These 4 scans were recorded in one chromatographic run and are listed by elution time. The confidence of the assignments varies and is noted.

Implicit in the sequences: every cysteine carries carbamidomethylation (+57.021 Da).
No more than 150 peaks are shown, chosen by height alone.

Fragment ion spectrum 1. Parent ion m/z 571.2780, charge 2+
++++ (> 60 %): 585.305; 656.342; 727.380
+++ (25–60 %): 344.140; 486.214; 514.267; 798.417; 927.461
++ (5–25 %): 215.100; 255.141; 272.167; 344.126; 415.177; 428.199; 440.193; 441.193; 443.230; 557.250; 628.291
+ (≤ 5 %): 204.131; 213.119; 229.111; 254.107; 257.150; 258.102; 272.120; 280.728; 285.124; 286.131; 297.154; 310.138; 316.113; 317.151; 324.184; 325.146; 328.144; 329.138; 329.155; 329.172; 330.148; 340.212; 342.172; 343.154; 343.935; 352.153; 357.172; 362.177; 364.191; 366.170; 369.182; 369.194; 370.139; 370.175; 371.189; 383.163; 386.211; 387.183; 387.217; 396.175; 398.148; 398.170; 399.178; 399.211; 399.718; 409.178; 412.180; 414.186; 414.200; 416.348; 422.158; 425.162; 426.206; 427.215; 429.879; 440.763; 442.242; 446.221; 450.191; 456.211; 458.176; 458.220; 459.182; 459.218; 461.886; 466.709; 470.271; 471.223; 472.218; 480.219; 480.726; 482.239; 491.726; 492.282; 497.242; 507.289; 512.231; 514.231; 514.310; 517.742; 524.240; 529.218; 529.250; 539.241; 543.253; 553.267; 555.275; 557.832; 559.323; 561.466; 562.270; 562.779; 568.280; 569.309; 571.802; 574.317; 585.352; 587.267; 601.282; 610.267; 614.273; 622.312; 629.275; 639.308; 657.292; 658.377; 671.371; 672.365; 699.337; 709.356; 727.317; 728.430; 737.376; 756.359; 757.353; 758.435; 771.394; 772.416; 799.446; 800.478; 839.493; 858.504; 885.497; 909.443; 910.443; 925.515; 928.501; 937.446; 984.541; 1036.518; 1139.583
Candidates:
1. DDIAAATAEHK, very low, 30%
2. none of these, moderate, 70%
Observed mass: 1140.541 Da
Fragment assignments:
b(3) 344.140
y(7) 2+ 364.191
b(4) 415.177
b(5) 486.214
b(6)-H2O 539.241
b(6) 557.250
parent-H2O 2+ 562.270
y(5)-NH3 568.280
y(5) 585.305
y(6)-NH3 639.308
y(6) 656.342
y(7)-H2O 709.356
y(7) 727.380
y(8) 798.417

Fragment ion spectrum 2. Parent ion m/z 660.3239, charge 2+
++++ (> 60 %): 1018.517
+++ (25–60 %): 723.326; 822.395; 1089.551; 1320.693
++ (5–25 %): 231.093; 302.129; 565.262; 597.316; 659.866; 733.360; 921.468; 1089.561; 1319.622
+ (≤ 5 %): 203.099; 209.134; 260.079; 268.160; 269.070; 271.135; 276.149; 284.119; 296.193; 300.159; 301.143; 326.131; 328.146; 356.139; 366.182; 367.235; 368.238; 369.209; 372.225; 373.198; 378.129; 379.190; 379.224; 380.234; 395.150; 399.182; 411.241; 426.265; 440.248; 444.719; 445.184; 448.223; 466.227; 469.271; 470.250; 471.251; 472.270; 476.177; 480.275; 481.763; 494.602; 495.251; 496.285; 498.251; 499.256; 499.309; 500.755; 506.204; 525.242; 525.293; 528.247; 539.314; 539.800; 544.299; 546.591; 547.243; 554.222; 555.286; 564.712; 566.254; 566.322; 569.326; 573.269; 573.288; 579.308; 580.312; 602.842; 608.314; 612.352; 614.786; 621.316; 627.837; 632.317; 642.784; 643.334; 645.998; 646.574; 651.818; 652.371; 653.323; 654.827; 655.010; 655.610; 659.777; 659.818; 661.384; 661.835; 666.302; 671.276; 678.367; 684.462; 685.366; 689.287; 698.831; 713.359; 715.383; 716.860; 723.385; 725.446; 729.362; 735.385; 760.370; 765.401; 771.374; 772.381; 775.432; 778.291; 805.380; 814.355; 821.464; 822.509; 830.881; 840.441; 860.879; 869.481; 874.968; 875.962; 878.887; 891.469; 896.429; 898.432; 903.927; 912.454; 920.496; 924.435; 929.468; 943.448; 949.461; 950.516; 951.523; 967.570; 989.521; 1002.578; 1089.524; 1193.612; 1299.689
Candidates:
1. TEAPVVGTGMETK, very high, 99%
Modified residues: none
Precursor error: -8.0 ppm
Observed mass: 1318.633 Da
Order not shown by the fragments: T1-E2, G9-M10, E11-K13
Fragment assignments:
a(2) 203.099
b(2) 231.093
b(3)-H2O 284.119
int(PVV) 296.193
b(3) 302.129
b(4) 399.182
b(5) 498.251
b(5) 13C 499.256
y(10)-H2O 2+ 500.755
y(5)-H2O 547.243
y(5) 565.262
a(6) 569.326
b(6)-H2O 579.308
b(6) 597.316
parent-NH3 2+ 651.818
y(6) 666.302
y(7) 723.326
y(8)-NH3 805.380
y(8) 822.395
y(9) 921.468
b(10) 943.448
y(10) 1018.517
y(11) 1089.561

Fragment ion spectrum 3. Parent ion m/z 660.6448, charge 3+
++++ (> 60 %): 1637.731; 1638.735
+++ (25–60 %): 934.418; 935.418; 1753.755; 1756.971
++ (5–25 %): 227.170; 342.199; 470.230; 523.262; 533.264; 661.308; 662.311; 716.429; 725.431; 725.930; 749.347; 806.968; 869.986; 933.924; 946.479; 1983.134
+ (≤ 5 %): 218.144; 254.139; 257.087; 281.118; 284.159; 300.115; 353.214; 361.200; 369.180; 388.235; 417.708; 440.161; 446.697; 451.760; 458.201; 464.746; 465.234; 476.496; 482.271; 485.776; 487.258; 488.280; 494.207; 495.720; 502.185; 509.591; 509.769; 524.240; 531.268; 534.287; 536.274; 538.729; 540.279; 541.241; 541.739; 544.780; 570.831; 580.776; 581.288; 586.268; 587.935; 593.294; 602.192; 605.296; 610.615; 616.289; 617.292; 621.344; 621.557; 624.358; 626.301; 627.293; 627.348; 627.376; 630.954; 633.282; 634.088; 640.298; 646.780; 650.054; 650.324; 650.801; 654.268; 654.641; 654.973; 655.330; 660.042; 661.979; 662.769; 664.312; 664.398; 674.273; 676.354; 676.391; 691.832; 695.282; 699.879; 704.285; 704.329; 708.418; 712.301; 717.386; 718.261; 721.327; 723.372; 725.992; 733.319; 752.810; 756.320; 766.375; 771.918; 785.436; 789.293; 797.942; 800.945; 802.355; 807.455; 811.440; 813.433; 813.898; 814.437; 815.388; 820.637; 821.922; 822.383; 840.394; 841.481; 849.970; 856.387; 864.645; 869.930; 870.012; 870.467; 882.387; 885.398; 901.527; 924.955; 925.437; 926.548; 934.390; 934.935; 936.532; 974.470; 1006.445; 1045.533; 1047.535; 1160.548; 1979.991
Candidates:
1. ILDPRDTYADASEWEAK, very high, 99%
Modified residues: none
Precursor error: -7.4 ppm
Observed mass: 1978.913 Da
Order not shown by the fragments: P4-T7, S12-E13, W14-K17
Fragment assignments:
b(2) 227.170
b(3) 342.199
b(9) 2+ 523.262
y(4) 533.264
b(10) 2+ 580.776
b(11) 2+ 616.289
b(12)-H2O 2+ 650.801
parent-H2O 3+ 654.641
parent-H2O 3+ 13C 654.973
y(6) 749.347
y(7)-H2O 802.355
b(7) 811.440
y(16) 2+ 933.924
b(8) 974.470
y(9) 1006.445
b(9) 1045.533
b(10) 1160.548
y(15) 1753.755

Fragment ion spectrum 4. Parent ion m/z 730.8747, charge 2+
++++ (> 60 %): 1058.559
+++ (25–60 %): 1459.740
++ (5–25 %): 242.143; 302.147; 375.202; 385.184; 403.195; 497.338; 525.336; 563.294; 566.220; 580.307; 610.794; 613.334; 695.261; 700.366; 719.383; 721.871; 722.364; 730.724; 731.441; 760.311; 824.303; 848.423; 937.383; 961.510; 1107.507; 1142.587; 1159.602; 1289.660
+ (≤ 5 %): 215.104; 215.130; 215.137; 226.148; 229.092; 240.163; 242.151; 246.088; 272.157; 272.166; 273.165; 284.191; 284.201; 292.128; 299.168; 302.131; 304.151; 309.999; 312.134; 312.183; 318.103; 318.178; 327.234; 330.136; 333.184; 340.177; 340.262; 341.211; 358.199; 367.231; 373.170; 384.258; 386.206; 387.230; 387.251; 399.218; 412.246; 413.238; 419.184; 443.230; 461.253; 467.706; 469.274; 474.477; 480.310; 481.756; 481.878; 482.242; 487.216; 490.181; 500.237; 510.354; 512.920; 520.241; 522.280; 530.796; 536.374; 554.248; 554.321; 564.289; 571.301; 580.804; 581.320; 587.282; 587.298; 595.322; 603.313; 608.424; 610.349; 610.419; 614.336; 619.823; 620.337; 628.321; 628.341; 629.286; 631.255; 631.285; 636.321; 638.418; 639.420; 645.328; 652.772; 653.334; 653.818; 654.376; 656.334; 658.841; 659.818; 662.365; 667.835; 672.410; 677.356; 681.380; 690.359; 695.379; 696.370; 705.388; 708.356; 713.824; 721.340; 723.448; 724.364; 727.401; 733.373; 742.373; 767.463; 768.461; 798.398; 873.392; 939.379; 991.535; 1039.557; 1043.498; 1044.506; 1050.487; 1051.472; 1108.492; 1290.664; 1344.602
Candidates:
1. MGLTPLEGVVMGTR, very high, 99%
Modified residues: none
Precursor error: -12.2 ppm
Observed mass: 1459.735 Da
Order not shown by the fragments: M1-L3, V10-M11, G12-R14
Fragment assignments:
int(LT) 215.137
int(GLT) 272.157
b(3) 302.147
y(3) 333.184
a(4) 375.202
b(4)-H2O 385.184
int(LEGV) 399.218
b(4) 403.195
b(5)-H2O 482.242
y(5) 563.294
y(11)-H2O 2+ 571.301
y(11) 2+ 580.307
y(11) 2+ 13C 580.804
b(6)-H2O 595.322
b(6) 613.334
b(6) 13C 614.336
y(12)-NH3 2+ 628.341
y(6)-NH3 645.328
y(6) 662.365
y(7) 719.383
parent-H2O 2+ 721.871
parent-NH3 2+ 722.364
b(7)-H2O 724.364
b(7) 742.373
y(8) 848.423
y(9) 961.510
y(10) 1058.559
y(11)-NH3 1142.587
y(11) 1159.602

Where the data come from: Digestion was done with trypsin.